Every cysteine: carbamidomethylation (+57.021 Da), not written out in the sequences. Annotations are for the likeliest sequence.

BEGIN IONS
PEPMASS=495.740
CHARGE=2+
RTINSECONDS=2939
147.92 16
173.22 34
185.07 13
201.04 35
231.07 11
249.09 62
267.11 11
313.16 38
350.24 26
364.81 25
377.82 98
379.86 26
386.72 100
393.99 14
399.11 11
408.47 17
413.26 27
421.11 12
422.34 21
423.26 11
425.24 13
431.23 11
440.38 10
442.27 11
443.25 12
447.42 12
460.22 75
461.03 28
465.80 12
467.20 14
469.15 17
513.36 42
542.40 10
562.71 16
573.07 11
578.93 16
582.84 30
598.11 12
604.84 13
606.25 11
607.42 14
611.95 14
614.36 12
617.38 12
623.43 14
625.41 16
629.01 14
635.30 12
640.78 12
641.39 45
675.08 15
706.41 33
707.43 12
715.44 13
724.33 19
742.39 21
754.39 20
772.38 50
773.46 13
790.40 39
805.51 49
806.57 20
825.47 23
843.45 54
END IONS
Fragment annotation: y2+ +TE = 249.09; y3+ +T = 350.24; y5+ +QQ = 606.25; y7+ +PS = 790.40; b2+ +SL = 201.04; b5+ +PSQ = 513.36; b6+ +Q = 641.39; b7+ +T = 742.39; b8+ +T = 843.45; b6-H2O+ = 623.43; b7-H2O+ = 724.33; b8-H2O+ = 825.47; a2+ = 173.22
Candidate peptides:
1. SLPSQQTTE	very high
PTMs: none
Molecular formula: C40H67N11O18
Intensity explained: 28%
Cleavages seen: 6 of 8
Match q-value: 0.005
Species: Schizosaccharomyces pombe
Residues whose order the peaks leave open: S1-L2, P3-S4

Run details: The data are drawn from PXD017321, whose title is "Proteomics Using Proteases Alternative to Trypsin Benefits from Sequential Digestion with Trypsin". Taxonomy: Schizosaccharomyces pombe OY26. Recorded for this sample: strain: oy26; material: whole cell lysate; extract: in-gel digest with GluC. The digestion used Glu-C. Fragmentation was carried out by CID, with LTQ Orbitrap Elite as the instrument. Expect fragment mass errors of up to 0.5 m/z.